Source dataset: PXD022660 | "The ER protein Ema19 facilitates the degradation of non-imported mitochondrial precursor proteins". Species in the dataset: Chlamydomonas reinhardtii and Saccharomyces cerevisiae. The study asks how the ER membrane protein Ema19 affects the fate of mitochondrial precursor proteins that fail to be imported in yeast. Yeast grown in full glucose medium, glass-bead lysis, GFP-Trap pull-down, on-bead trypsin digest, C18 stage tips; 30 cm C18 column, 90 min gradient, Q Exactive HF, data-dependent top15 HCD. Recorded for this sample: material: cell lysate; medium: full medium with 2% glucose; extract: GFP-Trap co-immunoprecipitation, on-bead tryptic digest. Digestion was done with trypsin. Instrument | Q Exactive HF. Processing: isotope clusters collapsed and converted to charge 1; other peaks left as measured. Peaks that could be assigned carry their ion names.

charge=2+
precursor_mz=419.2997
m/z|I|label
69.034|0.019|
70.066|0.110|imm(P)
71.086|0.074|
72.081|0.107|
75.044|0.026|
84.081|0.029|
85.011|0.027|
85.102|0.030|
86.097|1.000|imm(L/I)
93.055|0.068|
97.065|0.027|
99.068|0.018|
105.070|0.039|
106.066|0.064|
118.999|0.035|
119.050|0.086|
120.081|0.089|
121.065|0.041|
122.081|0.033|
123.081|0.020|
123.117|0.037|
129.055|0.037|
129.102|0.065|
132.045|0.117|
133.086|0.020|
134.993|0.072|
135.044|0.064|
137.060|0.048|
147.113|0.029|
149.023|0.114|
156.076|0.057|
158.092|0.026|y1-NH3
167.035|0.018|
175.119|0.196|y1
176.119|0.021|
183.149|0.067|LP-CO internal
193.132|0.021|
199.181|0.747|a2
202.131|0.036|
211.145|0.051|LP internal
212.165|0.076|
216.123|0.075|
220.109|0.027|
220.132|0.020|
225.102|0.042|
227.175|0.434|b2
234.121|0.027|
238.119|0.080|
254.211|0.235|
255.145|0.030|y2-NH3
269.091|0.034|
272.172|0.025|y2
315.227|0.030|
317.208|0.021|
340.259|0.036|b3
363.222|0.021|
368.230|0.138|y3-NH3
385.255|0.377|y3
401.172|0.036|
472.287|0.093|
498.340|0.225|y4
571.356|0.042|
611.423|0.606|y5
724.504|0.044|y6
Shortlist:
  LLILLPR, probability 0.25
  ILLLIPR, probability 0.25
  LLLLLPR, probability 0.25
  IIILIPR, probability 0.25